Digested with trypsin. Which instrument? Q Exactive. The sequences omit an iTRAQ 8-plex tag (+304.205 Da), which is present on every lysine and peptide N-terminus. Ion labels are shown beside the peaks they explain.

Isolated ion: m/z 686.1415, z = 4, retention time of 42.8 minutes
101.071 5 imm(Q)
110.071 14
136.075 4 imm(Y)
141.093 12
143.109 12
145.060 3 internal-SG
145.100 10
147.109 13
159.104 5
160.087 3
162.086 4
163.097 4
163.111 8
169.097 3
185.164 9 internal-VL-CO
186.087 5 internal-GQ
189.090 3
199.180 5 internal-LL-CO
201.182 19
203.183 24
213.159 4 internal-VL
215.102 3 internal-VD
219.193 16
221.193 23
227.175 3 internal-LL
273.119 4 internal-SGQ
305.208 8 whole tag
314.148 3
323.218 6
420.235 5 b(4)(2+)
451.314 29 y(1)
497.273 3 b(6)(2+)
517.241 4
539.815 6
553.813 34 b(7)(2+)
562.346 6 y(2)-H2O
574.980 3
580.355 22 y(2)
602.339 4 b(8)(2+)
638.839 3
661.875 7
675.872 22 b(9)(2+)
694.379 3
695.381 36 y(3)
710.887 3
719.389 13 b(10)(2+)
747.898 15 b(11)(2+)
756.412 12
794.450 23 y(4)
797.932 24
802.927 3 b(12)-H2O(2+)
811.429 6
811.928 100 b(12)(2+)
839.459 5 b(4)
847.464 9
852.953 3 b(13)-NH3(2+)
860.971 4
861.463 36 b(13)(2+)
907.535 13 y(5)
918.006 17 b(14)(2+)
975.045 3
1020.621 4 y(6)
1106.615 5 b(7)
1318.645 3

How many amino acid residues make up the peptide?
19 residues in total.

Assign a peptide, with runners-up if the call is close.
TNYRPGLPFSGQVLLVDEK (high)

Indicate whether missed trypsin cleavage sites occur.
No, none.

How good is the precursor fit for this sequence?
Against the calculated m/z of 686.1416, the error is -0.2 ppm.

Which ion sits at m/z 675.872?
The m/z 675.872 peak is b(9)(2+), meaning the first 9 residues (TNYRPGLPF), charge 2+.

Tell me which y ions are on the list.
y1, y2, y3, y4, y5 and y6.